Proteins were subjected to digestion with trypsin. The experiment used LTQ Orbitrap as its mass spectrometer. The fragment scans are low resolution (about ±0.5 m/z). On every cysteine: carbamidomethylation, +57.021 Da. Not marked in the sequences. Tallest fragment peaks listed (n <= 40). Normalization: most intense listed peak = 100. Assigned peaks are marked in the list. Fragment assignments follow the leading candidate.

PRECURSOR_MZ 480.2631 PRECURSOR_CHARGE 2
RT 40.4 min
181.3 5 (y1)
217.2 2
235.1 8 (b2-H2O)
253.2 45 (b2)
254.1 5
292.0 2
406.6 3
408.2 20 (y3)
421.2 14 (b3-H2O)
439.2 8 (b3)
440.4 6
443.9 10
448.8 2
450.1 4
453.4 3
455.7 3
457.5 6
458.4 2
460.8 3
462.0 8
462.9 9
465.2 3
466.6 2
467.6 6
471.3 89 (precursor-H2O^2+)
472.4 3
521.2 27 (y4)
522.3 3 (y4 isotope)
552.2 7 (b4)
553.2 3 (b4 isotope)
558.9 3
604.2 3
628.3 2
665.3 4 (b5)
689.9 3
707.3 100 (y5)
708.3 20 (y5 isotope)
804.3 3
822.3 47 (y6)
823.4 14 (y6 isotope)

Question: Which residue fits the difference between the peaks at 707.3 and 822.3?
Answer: The gap equals 115.0 and corresponds to aspartate (D), which has a residue mass of 115.0.

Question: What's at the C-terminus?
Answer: Residue: arginine (R).

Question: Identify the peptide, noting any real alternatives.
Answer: HDWIINR[Label:13C(6)] - very strong

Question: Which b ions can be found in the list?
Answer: b2, b3, b4 and b5.

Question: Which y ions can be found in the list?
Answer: y1, y3, y4, y5 and y6.

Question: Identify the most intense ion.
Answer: What appears at m/z 707.3 is y5, namely the last 5 residues (WIINR), charge 1+.

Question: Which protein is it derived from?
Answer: Holocytochrome c-type synthase (Hccs, P53702), residues 215 to 221.